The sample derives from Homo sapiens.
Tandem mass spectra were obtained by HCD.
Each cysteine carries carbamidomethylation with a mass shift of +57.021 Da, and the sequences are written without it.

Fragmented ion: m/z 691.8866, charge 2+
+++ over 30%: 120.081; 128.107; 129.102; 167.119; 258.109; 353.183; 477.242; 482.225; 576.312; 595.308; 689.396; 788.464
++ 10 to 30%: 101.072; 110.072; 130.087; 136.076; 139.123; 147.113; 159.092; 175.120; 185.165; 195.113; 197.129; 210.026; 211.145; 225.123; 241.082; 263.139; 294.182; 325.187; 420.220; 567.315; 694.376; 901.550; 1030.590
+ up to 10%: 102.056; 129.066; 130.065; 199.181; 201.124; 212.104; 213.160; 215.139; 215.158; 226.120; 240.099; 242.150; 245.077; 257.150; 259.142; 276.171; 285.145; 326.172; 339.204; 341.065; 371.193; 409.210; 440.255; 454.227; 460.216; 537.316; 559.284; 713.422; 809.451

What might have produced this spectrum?
[-17.0265]-QIQEIVLVGGSTR
Confidence: almost certain, 99%

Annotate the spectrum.
101.072 -> immonium Q, 102.056 -> immonium E, 175.120 -> y(1), 185.165 -> internal-IV-CO, 197.129 -> a(2), 213.160 -> internal-IV, 225.123 -> b(2), 240.099 -> internal-QE-H2O, 242.150 -> internal-IQ, 258.109 -> internal-QE, 259.142 -> y(2)-NH3, 325.187 -> a(3), 353.183 -> b(3), 371.193 -> internal-IQE, 420.220 -> y(4), 454.227 -> a(4), 460.216 -> y(5)-NH3, 477.242 -> y(5), 482.225 -> b(4), 559.284 -> y(6)-NH3, 567.315 -> a(5), 576.312 -> y(6), 595.308 -> b(5), 689.396 -> y(7), 694.376 -> b(6), 788.464 -> y(8), 901.550 -> y(9), 1030.590 -> y(10)

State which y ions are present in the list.
y1, y4, y5, y6, y7, y8, y9 and y10.

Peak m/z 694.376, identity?
The ion observed at m/z 694.376 is b(6). It represents the first 6 residues (QIQEIV), charge 1+.